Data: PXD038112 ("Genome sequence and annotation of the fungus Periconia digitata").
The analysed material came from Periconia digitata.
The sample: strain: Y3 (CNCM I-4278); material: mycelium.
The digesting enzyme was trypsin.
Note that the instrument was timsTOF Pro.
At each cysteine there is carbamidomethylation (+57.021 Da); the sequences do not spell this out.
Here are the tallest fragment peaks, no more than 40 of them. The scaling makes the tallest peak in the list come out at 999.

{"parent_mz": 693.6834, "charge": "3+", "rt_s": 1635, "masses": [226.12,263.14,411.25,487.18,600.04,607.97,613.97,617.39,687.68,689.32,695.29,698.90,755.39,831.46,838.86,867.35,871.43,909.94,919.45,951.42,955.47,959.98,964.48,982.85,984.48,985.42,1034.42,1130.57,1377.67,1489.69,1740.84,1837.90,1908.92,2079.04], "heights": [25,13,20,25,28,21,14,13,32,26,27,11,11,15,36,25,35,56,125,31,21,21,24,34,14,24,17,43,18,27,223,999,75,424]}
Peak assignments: y(11)+ at 1130.57 | y(17)+ at 1740.84 | y(18)+ at 1837.90 | y(18)++ at 919.45 | y(19)+ at 1908.92 | b(8)+ at 755.39 | b(15)+ at 1377.67 | b(15)++ at 689.32 | prec-H2O+++ at 687.68 | prec+ at 2079.04 | int(YV) at 263.14
Matches:
  IGAPPGYVGHDAGGQLTEALR	0.75